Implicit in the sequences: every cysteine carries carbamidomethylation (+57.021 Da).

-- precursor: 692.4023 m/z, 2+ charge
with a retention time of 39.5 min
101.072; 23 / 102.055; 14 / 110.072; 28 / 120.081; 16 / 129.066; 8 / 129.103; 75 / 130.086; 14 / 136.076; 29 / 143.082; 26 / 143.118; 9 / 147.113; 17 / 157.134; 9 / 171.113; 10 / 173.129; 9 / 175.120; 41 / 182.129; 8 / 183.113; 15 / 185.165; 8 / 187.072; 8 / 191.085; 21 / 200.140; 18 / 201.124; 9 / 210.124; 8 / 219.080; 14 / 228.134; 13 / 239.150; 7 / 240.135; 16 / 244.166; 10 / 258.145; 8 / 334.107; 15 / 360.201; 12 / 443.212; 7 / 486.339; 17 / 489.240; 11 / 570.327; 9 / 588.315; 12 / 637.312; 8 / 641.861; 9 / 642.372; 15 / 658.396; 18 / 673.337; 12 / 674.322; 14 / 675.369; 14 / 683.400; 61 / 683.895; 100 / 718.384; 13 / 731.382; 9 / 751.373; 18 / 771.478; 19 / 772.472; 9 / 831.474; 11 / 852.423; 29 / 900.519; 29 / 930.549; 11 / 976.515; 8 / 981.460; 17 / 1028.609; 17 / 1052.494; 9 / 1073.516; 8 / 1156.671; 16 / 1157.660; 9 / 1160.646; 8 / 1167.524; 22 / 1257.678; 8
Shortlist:
- QVQKELGDVLVR	secure, 99%
Mods: none | Calculated mass: 1382.7882 Da | Backbone bonds with an ion: 7 of 11 | Source protein: Roundabout homolog 2 (ROBO2, Q9HCK4) | Neutral mass: 1382.790 Da | Residues whose order the peaks leave open: Q1-V2, G7-D8, V9-V11
Identified fragments:
- 101.072: a1
- 102.055: E immonium
- 175.120: y1
- 200.140: a2
- 210.124: b2-H2O
- 228.134: b2
- 486.339: y4
- 570.327: y10-NH3++
- 658.396: y6
- 683.400: p-H2O++
- 683.895: p-NH3++
- 771.478: y7
- 900.519: y8
- 1028.609: y9
- 1156.671: y10

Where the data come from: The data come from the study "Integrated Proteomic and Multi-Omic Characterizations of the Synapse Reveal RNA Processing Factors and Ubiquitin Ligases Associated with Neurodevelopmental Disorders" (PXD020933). The study covers Homo sapiens and Mus musculus. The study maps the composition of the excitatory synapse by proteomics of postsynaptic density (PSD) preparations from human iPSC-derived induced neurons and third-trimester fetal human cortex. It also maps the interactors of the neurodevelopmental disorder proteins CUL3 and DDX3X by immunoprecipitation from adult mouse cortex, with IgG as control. Experimental condition: strain: hiPSC-derived induced neurons; material: induced neurons; time: 3 weeks; extract: postsynaptic density fraction. Proteins were digested with trypsin. Measured on Q Exactive (HCD).